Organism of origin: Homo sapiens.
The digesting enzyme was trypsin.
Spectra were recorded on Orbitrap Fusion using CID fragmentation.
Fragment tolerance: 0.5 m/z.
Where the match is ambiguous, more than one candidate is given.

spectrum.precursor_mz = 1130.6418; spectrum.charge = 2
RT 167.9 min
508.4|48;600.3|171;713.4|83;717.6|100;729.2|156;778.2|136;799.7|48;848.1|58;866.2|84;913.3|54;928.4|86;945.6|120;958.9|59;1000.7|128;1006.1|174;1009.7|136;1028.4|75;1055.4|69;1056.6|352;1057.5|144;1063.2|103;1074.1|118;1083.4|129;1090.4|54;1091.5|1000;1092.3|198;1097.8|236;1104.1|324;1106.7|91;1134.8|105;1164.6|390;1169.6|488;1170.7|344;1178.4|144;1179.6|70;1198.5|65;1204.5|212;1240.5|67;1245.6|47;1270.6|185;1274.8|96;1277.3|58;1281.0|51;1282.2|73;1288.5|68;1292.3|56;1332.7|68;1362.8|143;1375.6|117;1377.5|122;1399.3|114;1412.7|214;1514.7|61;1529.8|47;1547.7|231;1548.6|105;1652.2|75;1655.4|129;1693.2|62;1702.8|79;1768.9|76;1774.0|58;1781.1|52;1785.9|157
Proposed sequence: [TMT6plex]-AWLISQQIPQFEDVK[TMT6plex]
Probability correct: 99%
Lower-ranked matches: none
Formula: C100[13C]8H168N22[15N]2O28
Theoretical neutral mass: 2259.2669 Da
Mass error: +0.9 ppm
Intensity explained: 43%
Cleavages seen: 7 of 14
Taxon: Homo sapiens
Residues the ladder does not order: A1-W2, S5-Q6, P9-D13, V14-K15
Fragment ions:
600.3 → b3
713.4 → b4
928.4 → b6
1056.6 → b7
1057.5 → b7 isotope
1091.5 → y7
1092.3 → y7 isotope
1169.6 → b8
1170.7 → b8 isotope
1204.5 → y8
1332.7 → y9
1529.8 → y11-H2O
1547.7 → y11
1548.6 → y11 isotope
1768.9 → b13-NH3
1774.0 → y13
1785.9 → b13